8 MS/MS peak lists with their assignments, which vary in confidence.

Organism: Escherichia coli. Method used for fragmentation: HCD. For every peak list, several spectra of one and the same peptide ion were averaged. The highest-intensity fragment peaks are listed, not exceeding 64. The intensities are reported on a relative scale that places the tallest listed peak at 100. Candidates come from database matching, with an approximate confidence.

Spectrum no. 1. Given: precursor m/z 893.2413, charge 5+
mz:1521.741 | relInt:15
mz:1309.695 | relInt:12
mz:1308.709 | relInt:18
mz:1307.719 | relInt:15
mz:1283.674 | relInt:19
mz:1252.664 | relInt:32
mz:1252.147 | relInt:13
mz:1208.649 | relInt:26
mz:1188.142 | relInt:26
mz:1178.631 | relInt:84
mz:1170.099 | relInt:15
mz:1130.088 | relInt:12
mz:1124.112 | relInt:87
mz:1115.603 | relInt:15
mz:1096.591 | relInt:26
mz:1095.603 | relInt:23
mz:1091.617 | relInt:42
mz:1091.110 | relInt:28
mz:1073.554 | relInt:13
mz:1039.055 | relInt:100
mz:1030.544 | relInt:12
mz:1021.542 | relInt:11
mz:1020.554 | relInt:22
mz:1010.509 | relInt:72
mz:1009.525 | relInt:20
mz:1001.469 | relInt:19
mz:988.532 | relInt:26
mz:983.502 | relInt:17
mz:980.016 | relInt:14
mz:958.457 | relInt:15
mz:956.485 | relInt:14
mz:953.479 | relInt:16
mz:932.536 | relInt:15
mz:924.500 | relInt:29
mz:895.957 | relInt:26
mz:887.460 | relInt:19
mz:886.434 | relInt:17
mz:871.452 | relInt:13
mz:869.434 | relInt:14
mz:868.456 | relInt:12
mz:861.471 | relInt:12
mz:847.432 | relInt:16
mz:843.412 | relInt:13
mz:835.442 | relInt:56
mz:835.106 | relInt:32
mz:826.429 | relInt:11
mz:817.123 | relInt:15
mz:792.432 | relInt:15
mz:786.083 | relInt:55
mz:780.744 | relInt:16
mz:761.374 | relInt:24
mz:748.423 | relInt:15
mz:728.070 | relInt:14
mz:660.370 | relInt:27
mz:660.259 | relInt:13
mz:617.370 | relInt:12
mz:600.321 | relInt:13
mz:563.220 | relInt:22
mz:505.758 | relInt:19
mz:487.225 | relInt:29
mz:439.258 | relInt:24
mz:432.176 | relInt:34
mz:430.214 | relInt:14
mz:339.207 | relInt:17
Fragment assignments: 1010.509: y9 | 505.758: y9++ | 847.432: y15++ | 895.957: y16++ +P | 1009.525: y18++ +IN | 1073.554: y19++ +Q | 1130.088: y20++ +L | 1178.631: y21++ +P | 786.083: y21+++ | 1252.147: y22++ +F | 835.106: y22+++ | 432.176: b4 | 1170.099: y21-NH3++ | 339.207: int(PLQ) | 430.214: int(PQGF) | 835.442: y22+++ isotope | 1252.664: y22++ isotope
Putative IDs: {"TTNDM(ox)PIVDPQGFDALN(deam)LFPLQINPHFTNALPEGHKGETR": "75%", "TTN(deam)DM(ox)PIVDPQGFDALNLFPLQINPHFTNALPEGHKGETR": "10%"}
The doubt is over which residue is modified.
Protein's organism: Escherichia coli

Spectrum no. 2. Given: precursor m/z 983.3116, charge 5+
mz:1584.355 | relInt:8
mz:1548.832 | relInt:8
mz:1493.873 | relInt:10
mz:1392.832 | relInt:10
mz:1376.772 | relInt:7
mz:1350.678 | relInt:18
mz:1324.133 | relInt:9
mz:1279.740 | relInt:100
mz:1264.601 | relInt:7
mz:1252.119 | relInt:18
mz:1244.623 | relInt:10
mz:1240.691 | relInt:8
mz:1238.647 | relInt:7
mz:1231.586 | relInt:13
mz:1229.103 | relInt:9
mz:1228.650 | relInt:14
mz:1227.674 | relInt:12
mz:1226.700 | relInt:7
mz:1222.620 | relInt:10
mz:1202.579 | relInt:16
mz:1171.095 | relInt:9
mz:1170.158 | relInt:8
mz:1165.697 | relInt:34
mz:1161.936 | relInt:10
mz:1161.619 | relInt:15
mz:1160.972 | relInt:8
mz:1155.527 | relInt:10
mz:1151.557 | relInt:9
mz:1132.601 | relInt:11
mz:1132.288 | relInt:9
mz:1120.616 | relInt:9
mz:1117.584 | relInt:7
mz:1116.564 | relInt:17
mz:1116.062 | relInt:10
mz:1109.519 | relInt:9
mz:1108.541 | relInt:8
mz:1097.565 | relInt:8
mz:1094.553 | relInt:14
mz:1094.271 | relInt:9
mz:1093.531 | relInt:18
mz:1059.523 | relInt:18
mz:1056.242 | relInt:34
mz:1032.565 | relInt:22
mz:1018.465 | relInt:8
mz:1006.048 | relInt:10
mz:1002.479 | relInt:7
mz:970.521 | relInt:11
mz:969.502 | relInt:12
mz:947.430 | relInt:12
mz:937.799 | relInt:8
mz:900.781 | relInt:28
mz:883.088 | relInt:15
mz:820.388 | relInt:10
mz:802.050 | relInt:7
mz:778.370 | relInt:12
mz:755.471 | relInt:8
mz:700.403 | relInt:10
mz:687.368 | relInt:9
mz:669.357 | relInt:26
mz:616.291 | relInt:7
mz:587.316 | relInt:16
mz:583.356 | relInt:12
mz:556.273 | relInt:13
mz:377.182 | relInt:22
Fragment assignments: 755.471: y7 | 1165.697: y11 | 583.356: y11++ | 1392.832: y13 +QV | 1006.048: y18++ | 1120.616: y20++ +TK | 1170.158: y21++ +V | 1226.700: y22++ +L | 1032.565: y29+++ | 1056.242: y30+++ +A | 1132.288: y32+++ +N(deam)I | 377.182: b3 +TQF | 947.430: b9 | 1018.465: b10 +A | 1231.586: b12 +NV
Putative IDs: {"TQFMGPEGVANVSLSN(deam)IAGESAEGLLVTKPKN(deam)YDQVPANKPIVDAIK": "85%", "something unlisted": "15%"}
Molecular formula: C217H351N55O72S | Calculated monoisotopic mass: 4911.5216 Da | Cleavages seen: 14 of 46 | Protein's organism: Escherichia coli

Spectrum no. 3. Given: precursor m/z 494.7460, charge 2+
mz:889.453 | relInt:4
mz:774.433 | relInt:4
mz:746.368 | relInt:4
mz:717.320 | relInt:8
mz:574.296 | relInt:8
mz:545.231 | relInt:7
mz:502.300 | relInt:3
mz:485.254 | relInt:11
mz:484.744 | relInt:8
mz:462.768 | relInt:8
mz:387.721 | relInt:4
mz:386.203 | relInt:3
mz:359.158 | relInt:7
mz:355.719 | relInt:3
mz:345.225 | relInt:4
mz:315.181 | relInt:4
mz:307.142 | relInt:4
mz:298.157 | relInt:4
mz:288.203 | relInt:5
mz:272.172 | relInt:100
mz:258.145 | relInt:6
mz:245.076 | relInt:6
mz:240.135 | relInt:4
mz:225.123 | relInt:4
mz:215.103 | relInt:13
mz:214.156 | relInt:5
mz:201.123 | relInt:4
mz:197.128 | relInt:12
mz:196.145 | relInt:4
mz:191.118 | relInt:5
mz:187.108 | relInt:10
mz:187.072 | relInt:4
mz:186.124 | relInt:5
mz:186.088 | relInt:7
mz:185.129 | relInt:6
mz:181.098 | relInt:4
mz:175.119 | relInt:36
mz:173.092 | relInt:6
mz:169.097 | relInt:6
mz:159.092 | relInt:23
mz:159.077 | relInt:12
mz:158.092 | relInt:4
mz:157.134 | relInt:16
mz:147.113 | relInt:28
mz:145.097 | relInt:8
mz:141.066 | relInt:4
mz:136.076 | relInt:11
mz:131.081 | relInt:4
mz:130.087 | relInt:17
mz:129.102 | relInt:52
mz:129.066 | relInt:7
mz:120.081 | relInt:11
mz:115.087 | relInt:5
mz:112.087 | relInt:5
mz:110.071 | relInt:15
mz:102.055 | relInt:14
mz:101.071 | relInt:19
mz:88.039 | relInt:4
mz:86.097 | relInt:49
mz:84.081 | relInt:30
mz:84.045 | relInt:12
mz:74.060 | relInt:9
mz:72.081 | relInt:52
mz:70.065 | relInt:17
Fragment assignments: 175.119: y1 +R | 272.172: y2 +P | 173.092: b2 +TA | 717.320: b6 | 158.092: y1-NH3 | 74.060: a1 | 145.097: a2 | 359.158: int(KDD) | 545.231: int(WKDD) | 70.065: Imm-P | 84.081: Imm-K-NH3 | 88.039: Imm-D | 112.087: Imm-R-NH3 | 159.092: Imm-W
Putative IDs: {"TAWKDDPR": "99%"}
Molecular formula: C43H65N13O14 | Calculated monoisotopic mass: 987.4774 Da | Cleavages seen: 3 of 7 | Protein's organism: Escherichia coli

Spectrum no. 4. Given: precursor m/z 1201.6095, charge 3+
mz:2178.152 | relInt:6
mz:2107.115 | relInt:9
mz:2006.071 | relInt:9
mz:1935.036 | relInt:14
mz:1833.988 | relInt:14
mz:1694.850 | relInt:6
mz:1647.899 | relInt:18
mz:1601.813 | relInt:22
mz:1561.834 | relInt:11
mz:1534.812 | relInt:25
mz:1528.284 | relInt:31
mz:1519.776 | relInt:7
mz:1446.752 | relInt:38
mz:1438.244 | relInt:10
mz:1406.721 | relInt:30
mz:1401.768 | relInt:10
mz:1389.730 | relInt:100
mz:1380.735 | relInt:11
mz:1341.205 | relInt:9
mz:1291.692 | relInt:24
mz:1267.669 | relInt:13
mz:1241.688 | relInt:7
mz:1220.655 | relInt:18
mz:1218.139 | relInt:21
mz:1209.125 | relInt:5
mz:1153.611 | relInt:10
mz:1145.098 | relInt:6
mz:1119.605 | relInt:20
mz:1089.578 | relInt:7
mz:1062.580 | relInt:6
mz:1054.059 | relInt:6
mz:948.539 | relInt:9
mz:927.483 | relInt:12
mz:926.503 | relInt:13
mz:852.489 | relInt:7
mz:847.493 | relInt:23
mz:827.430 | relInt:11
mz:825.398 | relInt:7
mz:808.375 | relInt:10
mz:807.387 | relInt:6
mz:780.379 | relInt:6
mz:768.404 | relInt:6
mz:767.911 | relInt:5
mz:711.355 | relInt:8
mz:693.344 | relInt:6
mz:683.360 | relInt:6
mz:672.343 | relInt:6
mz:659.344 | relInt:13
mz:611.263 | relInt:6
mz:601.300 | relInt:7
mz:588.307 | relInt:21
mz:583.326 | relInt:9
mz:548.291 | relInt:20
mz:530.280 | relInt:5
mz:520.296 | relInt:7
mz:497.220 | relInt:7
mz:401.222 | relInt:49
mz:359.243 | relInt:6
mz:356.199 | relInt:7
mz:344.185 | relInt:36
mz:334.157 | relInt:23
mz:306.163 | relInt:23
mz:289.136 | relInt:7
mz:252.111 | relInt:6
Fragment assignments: 359.243: y3 +IAR | 847.493: y7 | 948.539: y8 +T | 1062.580: y9 +N | 1119.605: y10 +G | 1220.655: y11 +T | 1291.692: y12 +A | 1406.721: y13 +D | 1534.812: y14 +K | 767.911: y14++ | 1647.899: y15 +L | 1833.988: y16 +W | 1935.036: y17 +T | 2006.071: y18 +A | 2107.115: y19 +T | 1054.059: y19++ | 2178.152: y20 +A | 1089.578: y20++ | 1153.611: y21++ +Q | 1218.139: y22++ +E | 1267.669: y23++ +V | 1341.205: y24++ +F | 1389.730: y25++ +P | 1446.752: y26++ +N | 1528.284: y27++ +Y | 1601.813: y28++ +F | 1694.850: y29++ +W | 401.222: b3 +TLW | 548.291: b4 +F | 711.355: b5 +Y | 825.398: b6 +N | 1145.098: y21-NH3++ | 1209.125: y22-H2O++ | 1380.735: y25-H2O++ | 1438.244: y26-NH3++ | 1519.776: y27-NH3++ | 530.280: b4-H2O | 693.344: b5-H2O | 807.387: b6-H2O | 808.375: b6-NH3 | 520.296: a4 | 683.360: a5 | 306.163: int(WF-CO) | 334.157: int(WF) | 497.220: int(WFY) | 601.300: int(PFVEQ) | 611.263: int(WFYN) | 672.343: int(PFVEQA) | 768.404: y14++ isotope
Putative IDs: {"TLWFYNPFVEQATATWLKDATGNTPFMLIAR": "99%"}
Molecular formula: C170H248N40O45S | Calculated monoisotopic mass: 3601.8068 Da | Cleavages seen: 24 of 30 | Protein's organism: Escherichia coli

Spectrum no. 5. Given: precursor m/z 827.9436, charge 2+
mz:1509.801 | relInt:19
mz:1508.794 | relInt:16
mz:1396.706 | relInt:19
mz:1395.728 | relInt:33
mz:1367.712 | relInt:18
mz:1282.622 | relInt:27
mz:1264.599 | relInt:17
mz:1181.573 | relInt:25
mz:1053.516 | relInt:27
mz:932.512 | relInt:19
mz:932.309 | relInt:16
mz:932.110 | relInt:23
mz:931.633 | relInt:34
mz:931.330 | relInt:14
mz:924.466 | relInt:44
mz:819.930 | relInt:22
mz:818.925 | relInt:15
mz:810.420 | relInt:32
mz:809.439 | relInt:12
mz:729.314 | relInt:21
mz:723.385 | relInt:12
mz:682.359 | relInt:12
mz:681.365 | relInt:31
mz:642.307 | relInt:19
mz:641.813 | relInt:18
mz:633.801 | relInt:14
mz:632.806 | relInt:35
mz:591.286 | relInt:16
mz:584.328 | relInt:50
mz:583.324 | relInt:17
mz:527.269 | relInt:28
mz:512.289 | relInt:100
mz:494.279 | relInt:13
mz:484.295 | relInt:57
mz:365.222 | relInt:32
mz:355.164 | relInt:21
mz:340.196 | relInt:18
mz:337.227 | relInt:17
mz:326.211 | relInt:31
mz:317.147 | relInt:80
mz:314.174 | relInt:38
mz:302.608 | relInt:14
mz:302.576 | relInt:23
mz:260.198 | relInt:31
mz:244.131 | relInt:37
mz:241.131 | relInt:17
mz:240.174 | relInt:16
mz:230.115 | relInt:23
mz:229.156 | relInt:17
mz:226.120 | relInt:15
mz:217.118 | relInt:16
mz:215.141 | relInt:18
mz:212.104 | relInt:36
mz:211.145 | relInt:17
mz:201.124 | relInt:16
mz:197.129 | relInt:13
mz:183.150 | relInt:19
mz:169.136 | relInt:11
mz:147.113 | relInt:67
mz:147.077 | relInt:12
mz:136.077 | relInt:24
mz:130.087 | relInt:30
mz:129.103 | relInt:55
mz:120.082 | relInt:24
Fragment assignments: 147.113: y1 +K | 260.198: y2 +L | 809.439: b7 | 924.466: b8 +D | 1053.516: b9 +E | 527.269: b9++ | 1181.573: b10 +Q | 591.286: b10++ | 1282.622: b11 +T | 641.813: b11++ | 1395.728: b12 +L | 1508.794: b13 +L | 129.103: y1-H2O | 130.087: y1-NH3 | 241.131: b2-NH3 | 340.196: b3-NH3 | 1264.599: b11-H2O | 632.806: b11-H2O++ | 1367.712: a12 | 120.082: Imm-F | 136.077: Imm-Y | 642.307: b11++ isotope | 1509.801: b13 isotope
Putative IDs: {"TRVYFAADEQTLLK": "99%"}
Molecular formula: C75H119N19O23 | Calculated monoisotopic mass: 1653.8726 Da | Cleavages seen: 7 of 13 | Protein's organism: Escherichia coli

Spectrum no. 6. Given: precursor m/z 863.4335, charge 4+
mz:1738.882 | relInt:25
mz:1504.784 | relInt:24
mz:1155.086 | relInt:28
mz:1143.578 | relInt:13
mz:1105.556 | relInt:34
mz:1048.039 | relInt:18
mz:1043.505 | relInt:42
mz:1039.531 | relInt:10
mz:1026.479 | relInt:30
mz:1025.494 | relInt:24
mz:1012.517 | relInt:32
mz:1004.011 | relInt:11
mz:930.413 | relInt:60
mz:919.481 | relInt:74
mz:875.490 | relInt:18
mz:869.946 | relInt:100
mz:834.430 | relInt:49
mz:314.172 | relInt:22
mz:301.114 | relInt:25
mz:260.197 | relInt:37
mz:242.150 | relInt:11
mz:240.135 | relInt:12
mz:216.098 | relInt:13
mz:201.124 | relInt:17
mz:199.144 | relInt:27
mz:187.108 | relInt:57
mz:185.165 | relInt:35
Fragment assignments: 260.197: y2 +LK | 1504.784: y14 | 834.430: y15++ +Y | 1738.882: y16 +A | 869.946: y16++ | 919.481: y17++ +V | 1012.517: y19++ +N(deam)A | 1048.039: y20++ +A | 1105.556: y21++ +D | 1155.086: y22++ +V | 187.108: b2 +SV | 930.413: b9 | 1043.505: b10 +L | 1004.011: y19-NH3++ | 1039.531: y20-NH3++ | 240.135: b3-H2O | 1025.494: b10-H2O | 1026.479: b10-NH3 | 199.144: int(VV) | 216.098: int(SQ) | 242.150: int(AVA) | 314.172: int(VVD)
Putative IDs: {"SVANSQDIDLVVDAN(deam)AVAYNSSDVKDITADVLK": "90%"}
Molecular formula: C147H240N38O57 | Calculated monoisotopic mass: 3449.7050 Da | Cleavages seen: 12 of 32 | Protein's organism: Escherichia coli

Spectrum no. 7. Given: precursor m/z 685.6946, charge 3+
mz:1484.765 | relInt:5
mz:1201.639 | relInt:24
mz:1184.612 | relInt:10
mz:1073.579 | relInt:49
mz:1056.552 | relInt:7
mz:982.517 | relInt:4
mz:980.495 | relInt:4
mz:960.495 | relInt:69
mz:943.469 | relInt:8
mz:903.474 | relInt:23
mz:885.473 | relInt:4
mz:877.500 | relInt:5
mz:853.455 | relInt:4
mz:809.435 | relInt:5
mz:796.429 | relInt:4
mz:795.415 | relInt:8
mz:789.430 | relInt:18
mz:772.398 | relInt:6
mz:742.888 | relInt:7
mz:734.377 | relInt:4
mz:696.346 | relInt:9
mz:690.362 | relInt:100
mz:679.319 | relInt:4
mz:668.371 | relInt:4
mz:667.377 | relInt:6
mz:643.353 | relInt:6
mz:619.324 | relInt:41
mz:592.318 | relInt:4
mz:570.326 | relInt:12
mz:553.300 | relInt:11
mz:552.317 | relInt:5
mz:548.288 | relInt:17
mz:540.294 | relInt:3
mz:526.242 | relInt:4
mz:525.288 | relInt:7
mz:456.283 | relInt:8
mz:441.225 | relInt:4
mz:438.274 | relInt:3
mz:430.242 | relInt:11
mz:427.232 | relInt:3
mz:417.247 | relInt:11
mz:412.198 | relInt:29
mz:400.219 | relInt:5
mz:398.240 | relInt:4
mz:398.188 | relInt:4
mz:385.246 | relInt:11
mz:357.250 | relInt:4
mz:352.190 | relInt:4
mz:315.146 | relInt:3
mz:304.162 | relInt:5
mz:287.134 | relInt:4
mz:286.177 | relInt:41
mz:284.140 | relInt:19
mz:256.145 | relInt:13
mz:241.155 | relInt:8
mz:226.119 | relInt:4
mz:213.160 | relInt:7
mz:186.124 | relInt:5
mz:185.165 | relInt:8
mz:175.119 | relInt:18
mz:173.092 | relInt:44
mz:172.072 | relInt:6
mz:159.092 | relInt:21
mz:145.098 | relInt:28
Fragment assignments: 175.119: y1 +R | 304.162: y2 +E | 417.247: y3 +L | 548.288: y4 +M | 619.324: y5 +A | 690.362: y6 +A | 789.430: y7 +V | 903.474: y8 +N | 960.495: y9 +G | 1073.579: y10 +L | 1201.639: y11 +Q | 1484.765: y13 +PW | 742.888: y13++ | 173.092: b2 +TA | 286.177: b3 +L | 385.246: b4 +V | 456.283: b5 +A | 287.134: y2-NH3 | 400.219: y3-NH3 | 772.398: y7-NH3 | 943.469: y9-NH3 | 1056.552: y10-NH3 | 1184.612: y11-NH3 | 592.318: y11-H2O++ | 734.377: y13-NH3++ | 438.274: b5-H2O | 553.300: b6-H2O | 145.098: a2 | 357.250: a4 | 172.072: int(GN) | 185.165: int(LV-CO) | 213.160: int(LV) | 256.145: int(PW-CO) | 284.140: int(PW) | 315.146: int(WQ) | 412.198: int(PWQ) | 525.288: int(PWQL) | 696.346: int(PWQLGN) | 159.092: Imm-W
Putative IDs: {"TALVAN(deam)PWQLGNVAAMLER": "98%"}
Molecular formula: C91H147N25O27S | Calculated monoisotopic mass: 2054.0619 Da | Cleavages seen: 16 of 18 | Protein's organism: Escherichia coli

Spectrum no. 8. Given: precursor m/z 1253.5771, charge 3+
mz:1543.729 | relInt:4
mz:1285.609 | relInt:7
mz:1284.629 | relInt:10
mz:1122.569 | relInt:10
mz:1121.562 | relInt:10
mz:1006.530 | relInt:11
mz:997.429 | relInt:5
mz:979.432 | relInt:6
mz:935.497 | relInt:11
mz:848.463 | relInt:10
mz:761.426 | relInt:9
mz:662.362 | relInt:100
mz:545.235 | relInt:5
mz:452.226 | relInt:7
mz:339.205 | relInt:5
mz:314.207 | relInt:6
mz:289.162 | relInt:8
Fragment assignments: 289.162: y2 +NR | 452.226: y3 +Y | 662.362: y5 +PL | 761.426: y6 +V | 848.463: y7 +S | 935.497: y8 +S | 1006.530: y9 +A | 1121.562: y10 +D | 1284.629: y11 +Y | 1543.729: y14 +GTT | 314.207: b3 +TLV | 997.429: b9 | 339.205: int(PQL) | 1122.569: y10 isotope
Putative IDs: {"TLVYC(cam)SEGSPEGFN(deam)PQLFTSGTTYDASSVPLYNR": "90%"}
Molecular formula: C166H244N40O58S | Calculated monoisotopic mass: 3757.7094 Da | Cleavages seen: 12 of 33 | Protein's organism: Escherichia coli